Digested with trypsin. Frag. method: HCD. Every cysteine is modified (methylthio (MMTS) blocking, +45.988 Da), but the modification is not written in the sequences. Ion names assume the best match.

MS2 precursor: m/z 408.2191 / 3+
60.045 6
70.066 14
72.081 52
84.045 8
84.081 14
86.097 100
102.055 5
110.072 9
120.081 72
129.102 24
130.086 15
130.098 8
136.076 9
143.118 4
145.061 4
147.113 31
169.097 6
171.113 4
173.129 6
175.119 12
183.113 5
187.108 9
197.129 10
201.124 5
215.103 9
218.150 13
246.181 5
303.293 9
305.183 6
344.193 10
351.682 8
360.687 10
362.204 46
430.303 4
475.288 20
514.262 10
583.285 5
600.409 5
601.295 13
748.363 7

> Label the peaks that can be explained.
imm(S) 60.045, imm(E-H2O) 84.045, imm(K-NH3) 84.081, imm(L/I) 86.097, imm(E) 102.055, imm(F) 120.081, y1-H2O 129.102, y1-NH3 130.086, int. LG-CO 143.118, int. GS 145.061, y1 147.113, int. LG 171.113, y2-NH3 201.124, y2 218.150, y3 305.183, y4-H2O 344.193, y4 362.204, y5 475.288, b4 514.262, b5-H2O 583.285, b5 601.295, b6 748.363

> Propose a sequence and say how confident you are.
1) LREDSFLGSAK 0.99

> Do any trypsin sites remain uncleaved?
1: after R2.

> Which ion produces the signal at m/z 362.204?
m/z 362.204 is assigned as y4, that is, the last 4 residues (GSAK), charge 1+.